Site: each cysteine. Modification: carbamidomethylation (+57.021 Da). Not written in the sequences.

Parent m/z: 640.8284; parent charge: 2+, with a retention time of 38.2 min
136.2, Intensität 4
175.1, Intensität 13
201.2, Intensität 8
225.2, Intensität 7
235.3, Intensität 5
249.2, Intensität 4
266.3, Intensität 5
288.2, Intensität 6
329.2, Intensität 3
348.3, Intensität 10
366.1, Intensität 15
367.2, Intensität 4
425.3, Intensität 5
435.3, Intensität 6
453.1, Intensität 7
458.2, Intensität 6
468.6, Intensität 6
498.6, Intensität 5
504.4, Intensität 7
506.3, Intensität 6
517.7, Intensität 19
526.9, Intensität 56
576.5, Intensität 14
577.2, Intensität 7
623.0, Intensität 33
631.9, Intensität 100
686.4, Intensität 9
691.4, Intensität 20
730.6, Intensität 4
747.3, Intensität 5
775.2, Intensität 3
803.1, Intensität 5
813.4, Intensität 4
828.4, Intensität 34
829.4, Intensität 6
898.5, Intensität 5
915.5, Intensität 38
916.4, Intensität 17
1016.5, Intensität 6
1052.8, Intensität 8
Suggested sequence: EVHSHNAAFIR
Estimated confidence: 99%
Elemental formula: C56H85N19O16; Error: +0.1 ppm; Bonds covered: 9 of 10; Measured neutral mass: 1279.642 Da; Cleavage: one end was not made by the enzyme; Order taken from the database: N6-A7
Matched peaks: [(175.1, "y1"), (201.2, "a2"), (288.2, "y2"), (348.3, "b3-H2O"), (366.1, "b3"), (367.2, "b3 M+1"), (425.3, "a4"), (435.3, "y3"), (453.1, "b4"), (458.2, "y8 2+"), (506.3, "y4"), (517.7, "y9-H2O 2+"), (526.9, "y9 2+"), (576.5, "y10 2+"), (631.9, "prec-H2O 2+"), (686.4, "b6-H2O"), (691.4, "y6"), (747.3, "a7"), (775.2, "b7"), (828.4, "y7"), (898.5, "y8-NH3"), (915.5, "y8"), (916.4, "y8 M+1")]

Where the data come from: The sample originates from Danio rerio. The study characterises extracellular vesicles (exosomes) in zebrafish using CD63-pHluorin as a marker. EVs from cultured zebrafish fibroblasts were profiled first. Then EVs from dissociated 3 dpf embryos expressing CD63-pHluorin in the yolk syncytial layer were enriched by GFP-trap and compared with a background pull-down from non-expressing control embryos. Experimental condition: material: extracellular vesicles. Proteins were cut into peptides with trypsin. Mass spectrometer: LTQ Orbitrap. Fragmentation method: HCD. Low-resolution MS/MS; allow 0.5 m/z on fragment masses.